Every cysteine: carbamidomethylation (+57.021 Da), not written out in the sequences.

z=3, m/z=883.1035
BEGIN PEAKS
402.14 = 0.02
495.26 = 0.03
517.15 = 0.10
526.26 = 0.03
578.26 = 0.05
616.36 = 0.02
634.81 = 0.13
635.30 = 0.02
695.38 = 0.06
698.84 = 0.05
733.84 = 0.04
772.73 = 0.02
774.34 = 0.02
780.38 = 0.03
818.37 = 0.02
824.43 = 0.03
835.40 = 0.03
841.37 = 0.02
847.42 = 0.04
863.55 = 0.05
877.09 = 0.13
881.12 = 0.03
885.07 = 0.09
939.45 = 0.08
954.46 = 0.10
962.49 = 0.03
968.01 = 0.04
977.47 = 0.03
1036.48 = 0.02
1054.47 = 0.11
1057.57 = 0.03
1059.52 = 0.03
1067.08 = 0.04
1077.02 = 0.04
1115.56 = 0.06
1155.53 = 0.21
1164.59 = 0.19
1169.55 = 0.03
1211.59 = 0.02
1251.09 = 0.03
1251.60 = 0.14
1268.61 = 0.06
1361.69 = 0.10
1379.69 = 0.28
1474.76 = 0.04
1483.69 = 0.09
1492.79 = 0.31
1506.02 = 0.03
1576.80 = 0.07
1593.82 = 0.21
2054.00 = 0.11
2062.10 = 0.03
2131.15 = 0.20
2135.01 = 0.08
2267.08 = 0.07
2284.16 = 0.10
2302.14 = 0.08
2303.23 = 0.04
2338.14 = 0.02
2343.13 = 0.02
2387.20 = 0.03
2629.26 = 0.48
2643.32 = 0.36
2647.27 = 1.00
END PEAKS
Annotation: {"1492.79": "b14", "1379.69": "b13", "1155.53": "y10", "1593.82": "b15", "2131.15": "y19", "1164.59": "b11", "1251.60": "y11-NH3", "634.81": "y11 2+", "877.09": "precursor-H2O 3+", "1054.47": "y9", "2054.00": "b19", "1361.69": "b13-H2O", "517.15": "b5", "954.46": "b9", "1483.69": "y13", "2135.01": "b20-H2O", "939.45": "y8", "1576.80": "b15-NH3", "2267.08": "b21", "695.38": "y6", "1268.61": "y11", "578.26": "y10 2+", "698.84": "y12 2+", "733.84": "y13-NH3 2+", "1474.76": "b14-H2O", "1077.02": "b20 2+", "968.01": "y17 2+", "2303.23": "y21", "847.42": "y15 2+", "1169.55": "b22 2+", "526.26": "b10 2+", "495.26": "y4", "1057.57": "y19-NH3 2+", "1251.09": "b23 2+", "824.43": "y7", "841.37": "b8", "1036.48": "y9-H2O", "2338.14": "b22"}
Match: DDNGDPVKLPISQLTDDETVNAYK (secure)
PTMs: none
Formula: C113H179N29O44
Explained intensity: 56%
Backbone bonds with an ion: 19 of 23
Neutral mass: 2646.289 Da

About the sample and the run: The sample derives from Phytophthora nicotianae. Sample details: material: zoospore flagella membrane fraction; time: zoospore stage; medium: V8 liquid medium, then 2% water agar for 7 days, zoospores released in water; extract: membrane-enriched (Mem-PER), SDS-PAGE gel band in-gel tryptic digest. The proteins underwent trypsin digestion. Data acquired on timsTOF Pro.